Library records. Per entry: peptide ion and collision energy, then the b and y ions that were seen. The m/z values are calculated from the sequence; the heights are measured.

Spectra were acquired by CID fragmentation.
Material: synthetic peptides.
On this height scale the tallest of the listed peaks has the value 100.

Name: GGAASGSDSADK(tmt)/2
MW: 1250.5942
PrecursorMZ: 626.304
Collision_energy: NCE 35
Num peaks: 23
186.087 3 b3+
257.124 11 b4+
344.156 25 b5+
376.276 61 y1+
401.178 9 b6+
426.219 2 y6++
488.210 17 b7+
491.303 99 y2+
498.246 45 y8++
533.764 51 y9++
562.340 68 y3+
569.283 17 y10++
597.794 5 y11++
603.237 42 b8+
649.372 70 y4+
690.269 21 b9+
761.306 34 b10+
764.399 75 y5+
851.431 58 y6+
876.333 31 b11+
908.452 100 y7+
995.484 75 y8+
1066.521 2 y9+

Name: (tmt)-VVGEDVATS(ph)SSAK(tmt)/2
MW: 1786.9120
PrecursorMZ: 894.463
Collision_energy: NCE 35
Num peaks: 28
329.239 21 b1+
376.276 51 y1+
428.307 22 b2+
447.313 11 y2+
480.734 16 y7++
485.328 8 b3+
530.268 3 y8++
534.345 15 y3+
587.781 4 y9++
614.371 20 b4+
621.377 53 y4+
652.303 6 y10++
680.813 2 y11++
729.398 100 b5+
730.348 23 y12++
788.375 14 y5+
828.466 49 b6+
899.504 19 b7+
960.460 14 y7+
1000.551 16 b8+
1059.528 29 y8+
1167.550 4 b9+
1174.555 7 y9+
1254.582 3 b10+
1341.614 2 b11+
1360.620 11 y11+
1412.651 14 b12+
1459.688 10 y12+

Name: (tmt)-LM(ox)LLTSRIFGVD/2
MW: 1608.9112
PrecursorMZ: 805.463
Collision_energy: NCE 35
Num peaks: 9
343.254 7 b1+
587.365 7 b8++
660.899 7 b9++
689.410 29 b10++
706.388 21 y6+
716.458 21 b4+
738.944 100 b11++
894.468 7 y8+
1120.636 7 y10+

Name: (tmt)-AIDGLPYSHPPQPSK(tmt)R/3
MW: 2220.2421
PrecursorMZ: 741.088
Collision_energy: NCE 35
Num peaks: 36
301.207 9 b1+
358.734 5 y4++
414.291 8 b2+
422.764 5 y5++
471.290 10 y6++
519.817 100 y7++
529.318 55 b3+
532.377 2 y2+
586.340 11 b4+
588.346 12 y8++
592.319 8 b9++
619.409 2 y3+
631.862 11 y9++
640.845 9 b10++
689.372 18 b11++
699.424 64 b5+
713.394 15 y10++
716.462 22 y4+
753.401 9 b12++
761.920 38 y11++
796.477 3 b6+
801.927 2 b13++
818.462 5 y12++
844.520 6 y5+
845.444 3 b14++
846.973 49 y13++
904.486 16 y14++
941.573 25 y6+
959.540 13 b7+
961.028 13 y15++
1024.073 15 b15++
1038.626 59 y7+
1046.572 18 b8+
1175.685 2 y8+
1183.631 22 b9+
1262.717 1 y9+

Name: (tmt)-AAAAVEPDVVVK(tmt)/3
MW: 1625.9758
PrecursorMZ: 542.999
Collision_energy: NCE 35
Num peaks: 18
287.710 4 y3++
301.207 2 b1+
376.276 91 y1+
443.282 98 b3+
475.344 100 y2+
507.805 13 y7++
514.319 17 b4+
557.339 9 y8++
574.413 50 y3+
592.858 7 y9++
613.387 78 b5+
628.377 2 y10++
673.481 9 y4+
742.430 61 b6+
788.508 2 y5+
885.561 7 y6+
954.509 7 b8+
1053.578 4 b9+

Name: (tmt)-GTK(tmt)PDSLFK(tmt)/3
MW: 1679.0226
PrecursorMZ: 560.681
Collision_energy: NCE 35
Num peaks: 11
373.252 4 b3++
376.276 3 y1+
479.292 100 b5++
522.808 3 b6++
523.344 5 y2+
579.350 4 b7++
636.428 2 y3+
652.884 2 b8++
697.426 1 y8++
723.460 33 y4+
935.540 2 y6+

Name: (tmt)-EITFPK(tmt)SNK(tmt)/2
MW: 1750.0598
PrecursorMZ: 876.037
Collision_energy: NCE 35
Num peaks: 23
359.213 22 b1+
376.276 10 y1+
472.297 20 b2+
490.319 3 y2+
516.334 15 y5++
573.345 25 b3+
577.351 11 y3+
587.865 1 b6++
589.869 16 y6++
631.381 1 b7++
640.392 12 y7++
688.403 17 b8++
696.934 39 y8++
720.413 34 b4+
817.466 5 b5+
934.609 5 y4+
1031.661 100 y5+
1174.724 5 b6+
1178.730 21 y6+
1261.756 3 b7+
1279.777 23 y7+
1375.799 7 b8+
1392.861 17 y8+